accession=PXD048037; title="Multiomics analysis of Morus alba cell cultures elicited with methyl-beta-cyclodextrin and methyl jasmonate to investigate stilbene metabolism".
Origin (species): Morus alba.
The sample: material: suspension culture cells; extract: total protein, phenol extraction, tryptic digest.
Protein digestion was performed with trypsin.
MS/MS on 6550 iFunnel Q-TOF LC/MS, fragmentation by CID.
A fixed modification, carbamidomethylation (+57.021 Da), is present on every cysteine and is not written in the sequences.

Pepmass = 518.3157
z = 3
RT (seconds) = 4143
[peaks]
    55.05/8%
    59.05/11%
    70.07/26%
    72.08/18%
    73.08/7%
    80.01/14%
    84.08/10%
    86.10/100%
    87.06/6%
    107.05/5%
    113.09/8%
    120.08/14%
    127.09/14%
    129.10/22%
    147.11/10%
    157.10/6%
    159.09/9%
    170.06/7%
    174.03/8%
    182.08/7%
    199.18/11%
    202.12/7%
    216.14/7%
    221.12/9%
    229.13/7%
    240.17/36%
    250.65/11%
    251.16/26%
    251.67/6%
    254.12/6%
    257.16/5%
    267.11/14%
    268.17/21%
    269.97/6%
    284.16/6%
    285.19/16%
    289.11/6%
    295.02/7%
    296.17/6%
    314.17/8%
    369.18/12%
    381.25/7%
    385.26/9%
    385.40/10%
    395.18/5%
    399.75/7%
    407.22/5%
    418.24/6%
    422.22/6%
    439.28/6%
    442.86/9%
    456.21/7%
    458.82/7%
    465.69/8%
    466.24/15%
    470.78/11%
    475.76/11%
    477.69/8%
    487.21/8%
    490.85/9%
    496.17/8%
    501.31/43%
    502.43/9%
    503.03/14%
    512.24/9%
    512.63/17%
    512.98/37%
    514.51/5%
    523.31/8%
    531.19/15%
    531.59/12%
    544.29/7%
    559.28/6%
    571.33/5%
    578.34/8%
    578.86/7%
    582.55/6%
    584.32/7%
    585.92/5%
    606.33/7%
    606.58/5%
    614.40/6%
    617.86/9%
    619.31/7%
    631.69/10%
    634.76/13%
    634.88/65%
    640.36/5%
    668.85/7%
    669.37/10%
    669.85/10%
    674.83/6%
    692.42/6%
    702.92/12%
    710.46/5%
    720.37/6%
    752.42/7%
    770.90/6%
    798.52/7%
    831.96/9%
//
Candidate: none found
Measured neutral mass: 1551.925 Da